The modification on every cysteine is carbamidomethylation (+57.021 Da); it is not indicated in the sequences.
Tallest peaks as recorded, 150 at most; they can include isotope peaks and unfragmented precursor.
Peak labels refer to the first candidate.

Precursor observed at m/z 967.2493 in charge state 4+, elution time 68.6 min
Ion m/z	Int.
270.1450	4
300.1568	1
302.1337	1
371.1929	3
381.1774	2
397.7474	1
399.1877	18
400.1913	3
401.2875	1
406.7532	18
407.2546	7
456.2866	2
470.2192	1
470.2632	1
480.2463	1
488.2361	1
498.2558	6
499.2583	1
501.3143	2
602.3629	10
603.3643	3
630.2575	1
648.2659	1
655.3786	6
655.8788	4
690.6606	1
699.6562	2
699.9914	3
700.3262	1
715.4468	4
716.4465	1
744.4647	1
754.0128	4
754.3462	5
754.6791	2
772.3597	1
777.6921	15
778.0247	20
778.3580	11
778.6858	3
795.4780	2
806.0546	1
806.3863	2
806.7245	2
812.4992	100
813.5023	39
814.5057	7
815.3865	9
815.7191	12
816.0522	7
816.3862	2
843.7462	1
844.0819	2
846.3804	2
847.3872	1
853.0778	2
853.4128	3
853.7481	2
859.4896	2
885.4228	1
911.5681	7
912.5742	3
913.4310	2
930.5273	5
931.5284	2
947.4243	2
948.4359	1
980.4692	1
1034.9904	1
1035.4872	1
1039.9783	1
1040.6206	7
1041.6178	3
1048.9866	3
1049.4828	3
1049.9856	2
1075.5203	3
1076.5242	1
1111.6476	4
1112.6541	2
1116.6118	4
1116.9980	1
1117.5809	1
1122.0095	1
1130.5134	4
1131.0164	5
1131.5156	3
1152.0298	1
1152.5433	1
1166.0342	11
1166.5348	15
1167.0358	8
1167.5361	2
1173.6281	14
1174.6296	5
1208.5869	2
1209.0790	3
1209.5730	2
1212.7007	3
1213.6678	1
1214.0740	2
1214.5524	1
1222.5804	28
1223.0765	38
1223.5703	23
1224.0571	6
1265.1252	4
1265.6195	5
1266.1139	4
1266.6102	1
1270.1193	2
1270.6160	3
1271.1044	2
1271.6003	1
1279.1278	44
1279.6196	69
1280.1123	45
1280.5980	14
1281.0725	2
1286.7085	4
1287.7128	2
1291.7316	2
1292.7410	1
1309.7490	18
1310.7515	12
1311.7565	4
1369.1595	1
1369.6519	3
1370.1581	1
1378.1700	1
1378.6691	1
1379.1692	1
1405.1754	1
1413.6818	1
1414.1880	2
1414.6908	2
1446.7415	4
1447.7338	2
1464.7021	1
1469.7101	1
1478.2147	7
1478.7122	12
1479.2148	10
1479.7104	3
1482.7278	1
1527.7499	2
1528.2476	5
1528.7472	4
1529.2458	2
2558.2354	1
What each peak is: 501.3143: y4 | 602.3629: y5 +T | 715.4468: y6 +I | 812.4992: y7 +P | 406.7532: y7++ | 911.5681: y8 +V | 456.2866: y8++ | 1040.6206: y9 +E | 1111.6476: y10 +A | 1212.7007: y11 +T | 1309.7490: y12 +P | 655.3786: y12++ | 846.3804: b7 | 947.4243: b8 +T | 1075.5203: b9 +K | 1048.9866: b18++ | 699.6562: b18+++ | 1130.5134: b19++ +Y | 754.0128: b19+++ | 1166.0342: b20++ +A | 777.6921: b20+++ | 1222.5804: b21++ +L | 815.3865: b21+++ | 1279.1278: b22++ +I | 853.0778: b22+++ | 885.4228: b23+++ +P | 1378.1700: b24++ +T | 1413.6818: b25++ +A | 1478.2147: b26++ +E | 1527.7499: b27++ +V | 795.4780: y7-NH3 | 397.7474: y7-H2O++ | 1291.7316: y12-H2O | 1039.9783: b18-H2O++ | 1122.0095: b19-NH3++ | 1214.0740: b21-NH3++ | 1270.1193: b22-H2O++ | 1369.1595: b24-H2O++ | 1369.6519: b24-NH3++ | 1405.1754: b25-NH3++ | 1469.7101: b26-NH3++ | 270.1450: internal PTA | 300.1568: internal AEV | 302.1337: internal TAE | 399.1877: internal PTAE | 498.2558: internal PTAEV | 400.1913: internal PTAE 13C | 407.2546: y7++ 13C | 499.2583: internal PTAEV 13C | 603.3643: y5 13C | 655.8788: y12++ 13C | 699.9914: b18+++ 13C | 700.3262: b18+++ 13C2 | 716.4465: y6 13C | 754.3462: b19+++ 13C | 754.6791: b19+++ 13C2 | 778.0247: b20+++ 13C | 778.3580: b20+++ 13C2 | 778.6858: b20+++ 13C3 | 813.5023: y7 13C | 814.5057: y7 13C2 | 815.7191: b21+++ 13C | 816.0522: b21+++ 13C2 | 816.3862: b21+++ 13C3 | 847.3872: b7 13C | 853.4128: b22+++ 13C | 853.7481: b22+++ 13C2 | 912.5742: y8 13C | 948.4359: b8 13C | 1041.6178: y9 13C | 1049.4828: b18++ 13C | 1049.9856: b18++ 13C2 | 1076.5242: b9 13C | 1112.6541: y10 13C | 1131.0164: b19++ 13C | 1131.5156: b19++ 13C2 | 1166.5348: b20++ 13C | 1167.0358: b20++ 13C2 | 1167.5361: b20++ 13C3 | 1223.0765: b21++ 13C | 1223.5703: b21++ 13C2 | 1224.0571: b21++ 13C3 | 1270.6160: b22-H2O++ 13C | 1271.1044: b22-H2O++ 13C2 | 1271.6003: b22-H2O++ 13C3 | 1279.6196: b22++ 13C | 1280.1123: b22++ 13C2 | 1280.5980: b22++ 13C3 | 1292.7410: y12-H2O 13C | 1310.7515: y12 13C | 1311.7565: y12 13C2 | 1370.1581: b24-NH3++ 13C | 1378.6691: b24++ 13C | 1379.1692: b24++ 13C2 | 1414.1880: b25++ 13C | 1414.6908: b25++ 13C2 | 1478.7122: b26++ 13C | 1479.2148: b26++ 13C2 | 1479.7104: b26++ 13C3 | 1528.2476: b27++ 13C | 1528.7472: b27++ 13C2 | 1529.2458: b27++ 13C3
Best match: FGEDLFHTKPLEEEAESHYALIPTAEVPITNLVR [firm]
Formula: C176H269N43O55; Precursor error: +2.8 ppm; Bonds covered: 16 of 33; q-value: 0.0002; Protein match: Serine--tRNA ligase (serS, Q7N6E7); Protein's organism: Photorhabdus laumondii; Precursor neutral mass: 3864.968 Da
Probable second peptide in the scan: SITDACIGWADTEILLR [z=2] - 401.2875: y3 | 488.2361: b5 | 648.2659: b6 | 744.4647: y6 | 859.4896: y7 | 930.5273: y8 | 1116.6118: y9 | 1173.6281: y10 | 1286.7085: y11 | 1446.7415: y12

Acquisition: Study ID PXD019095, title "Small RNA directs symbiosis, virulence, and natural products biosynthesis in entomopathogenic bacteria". This one is from Photorhabdus laumondii. Digestion was done with trypsin. Acquisition was done on Q Exactive.